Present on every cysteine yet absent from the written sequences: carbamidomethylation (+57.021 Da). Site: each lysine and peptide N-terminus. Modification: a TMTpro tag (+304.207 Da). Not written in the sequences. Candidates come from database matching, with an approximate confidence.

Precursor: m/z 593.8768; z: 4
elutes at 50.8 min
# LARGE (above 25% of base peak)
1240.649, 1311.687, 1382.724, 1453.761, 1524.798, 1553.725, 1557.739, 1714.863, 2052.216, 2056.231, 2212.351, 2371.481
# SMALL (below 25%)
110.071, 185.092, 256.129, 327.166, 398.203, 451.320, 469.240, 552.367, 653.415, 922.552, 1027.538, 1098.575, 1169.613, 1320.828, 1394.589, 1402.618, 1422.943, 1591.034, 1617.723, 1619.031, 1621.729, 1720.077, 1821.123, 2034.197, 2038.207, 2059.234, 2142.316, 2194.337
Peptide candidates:
#1 KFSRPLLPATTTK 90%
Modified residues: only the fixed ones; Chemical formula: C91[13C]21H189N21[15N]6O27; Precursor mass error: +0.3 ppm; Intensity explained: 12%
What each peak is: 451.320 (y1), 552.367 (y2), 653.415 (y3), 922.552 (y6), 1320.828 (b6-NH3), 1591.034 (a9), 1619.031 (b9), 1720.077 (b10), 1821.123 (b11)

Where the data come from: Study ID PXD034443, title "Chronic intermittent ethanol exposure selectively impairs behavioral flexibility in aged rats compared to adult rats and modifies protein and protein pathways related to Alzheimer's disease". The specimen is from Rattus norvegicus. Sample details: material: hippocampus; time: aged (70 weeks old at start); tmt mix: ethanol gavage and water gavage rats; fraction: 17. Proteolytic enzyme: trypsin. Data acquired on Q Exactive HF.